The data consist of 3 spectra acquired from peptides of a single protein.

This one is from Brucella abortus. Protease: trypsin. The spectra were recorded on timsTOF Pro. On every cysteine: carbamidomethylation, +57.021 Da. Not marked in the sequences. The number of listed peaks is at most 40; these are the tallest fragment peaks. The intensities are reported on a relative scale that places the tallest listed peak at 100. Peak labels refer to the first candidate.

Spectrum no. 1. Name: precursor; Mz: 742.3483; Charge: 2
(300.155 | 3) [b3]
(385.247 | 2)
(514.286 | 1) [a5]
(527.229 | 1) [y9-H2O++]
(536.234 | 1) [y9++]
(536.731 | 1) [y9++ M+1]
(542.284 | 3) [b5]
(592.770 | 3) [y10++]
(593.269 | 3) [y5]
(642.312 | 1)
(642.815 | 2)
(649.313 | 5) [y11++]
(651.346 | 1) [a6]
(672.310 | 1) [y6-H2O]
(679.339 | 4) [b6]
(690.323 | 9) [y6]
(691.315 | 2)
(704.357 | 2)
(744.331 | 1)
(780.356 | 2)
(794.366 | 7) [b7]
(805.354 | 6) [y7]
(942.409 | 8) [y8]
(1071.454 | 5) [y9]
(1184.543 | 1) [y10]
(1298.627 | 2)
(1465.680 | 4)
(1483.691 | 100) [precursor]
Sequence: GEILEHDPMASER
Conf.: 99%
Close rivals: none found

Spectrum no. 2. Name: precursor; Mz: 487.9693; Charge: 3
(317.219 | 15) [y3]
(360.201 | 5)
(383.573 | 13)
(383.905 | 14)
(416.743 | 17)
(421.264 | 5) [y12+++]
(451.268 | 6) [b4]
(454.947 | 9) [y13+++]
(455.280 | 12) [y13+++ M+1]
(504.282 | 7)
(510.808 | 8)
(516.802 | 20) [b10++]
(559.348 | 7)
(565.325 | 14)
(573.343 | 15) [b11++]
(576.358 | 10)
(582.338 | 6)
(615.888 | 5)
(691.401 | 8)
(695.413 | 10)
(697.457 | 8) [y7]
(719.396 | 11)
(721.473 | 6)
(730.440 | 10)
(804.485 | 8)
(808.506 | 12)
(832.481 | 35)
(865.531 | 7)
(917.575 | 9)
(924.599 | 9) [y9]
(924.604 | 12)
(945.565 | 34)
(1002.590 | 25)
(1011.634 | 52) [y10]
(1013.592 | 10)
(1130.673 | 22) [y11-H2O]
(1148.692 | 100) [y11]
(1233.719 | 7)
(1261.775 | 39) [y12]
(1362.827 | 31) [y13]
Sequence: VTIHSARPGIIIGK
Conf.: 99%
Close rivals: none found

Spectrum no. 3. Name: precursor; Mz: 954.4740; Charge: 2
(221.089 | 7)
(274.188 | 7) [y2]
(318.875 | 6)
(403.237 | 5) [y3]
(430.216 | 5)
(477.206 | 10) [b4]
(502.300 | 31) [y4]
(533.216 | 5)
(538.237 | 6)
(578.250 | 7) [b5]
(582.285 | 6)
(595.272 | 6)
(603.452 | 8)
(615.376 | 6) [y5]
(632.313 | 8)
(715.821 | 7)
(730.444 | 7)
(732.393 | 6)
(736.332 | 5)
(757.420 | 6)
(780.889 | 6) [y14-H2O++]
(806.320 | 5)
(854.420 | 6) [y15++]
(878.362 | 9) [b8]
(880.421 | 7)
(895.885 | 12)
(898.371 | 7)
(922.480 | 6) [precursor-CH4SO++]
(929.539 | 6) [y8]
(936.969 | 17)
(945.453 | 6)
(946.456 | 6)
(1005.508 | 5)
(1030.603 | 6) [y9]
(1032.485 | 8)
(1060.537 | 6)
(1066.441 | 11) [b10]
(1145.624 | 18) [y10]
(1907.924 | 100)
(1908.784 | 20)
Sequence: LSEM(ox)TNADTSLNIVEVR
Conf.: 99%
Close rivals: none found

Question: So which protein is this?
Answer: Small ribosomal subunit protein uS3 (rpsC, Q57CR4).

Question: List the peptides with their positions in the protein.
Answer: VTIHSARPGIIIGK (66-79), LSEMTNADTSLNIVEVR (91-107), GEILEHDPMASER (205-217).

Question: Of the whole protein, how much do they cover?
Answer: Coverage: 44 of 236 residues, 19%.